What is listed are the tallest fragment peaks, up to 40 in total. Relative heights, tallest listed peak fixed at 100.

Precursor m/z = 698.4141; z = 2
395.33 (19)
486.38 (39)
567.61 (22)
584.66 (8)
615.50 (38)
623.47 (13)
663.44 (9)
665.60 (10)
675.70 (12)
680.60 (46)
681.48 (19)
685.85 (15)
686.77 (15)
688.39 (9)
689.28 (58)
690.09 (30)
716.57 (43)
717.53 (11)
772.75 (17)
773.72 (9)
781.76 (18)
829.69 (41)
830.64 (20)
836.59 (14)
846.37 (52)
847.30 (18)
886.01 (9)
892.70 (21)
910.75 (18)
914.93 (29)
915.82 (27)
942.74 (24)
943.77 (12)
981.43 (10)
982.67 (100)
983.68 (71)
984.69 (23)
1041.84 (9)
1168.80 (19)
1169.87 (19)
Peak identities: {"y4": 486.38, "b5": 567.61, "y5": 615.50, "b6": 680.60, "b6 13C": 681.48, "p-H2O++": 689.28, "y6": 716.57, "y6 13C": 717.53, "b7": 781.76, "y7": 829.69, "y7 13C": 830.64, "b8-H2O": 892.70, "b8": 910.75, "y8": 942.74, "y8 13C": 943.77, "y9": 1041.84, "y10": 1169.87}
Hits:
1) LLQVILTEPVDR (confident, 99%)
Formula: C63H110N16O19
Matched intensity: 46%
Cleavages seen: 7 of 11
Source protein: Large ribosomal subunit protein bL9c (SELMODRAFT_447126, D8SWY0)

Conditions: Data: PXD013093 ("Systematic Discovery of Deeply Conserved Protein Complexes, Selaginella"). The sample was obtained from Selaginella moellendorffii. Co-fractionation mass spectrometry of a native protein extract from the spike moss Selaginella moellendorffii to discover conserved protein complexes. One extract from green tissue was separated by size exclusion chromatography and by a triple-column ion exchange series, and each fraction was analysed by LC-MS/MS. Sample conditions: run type: fraction series; material: green tissue; extract: native protein extract, size exclusion chromatography; fraction: SEC fraction 05. The enzyme used for digestion was trypsin. Run on Orbitrap Fusion Lumos. Fragment masses are of low resolution, good to about 0.5 m/z.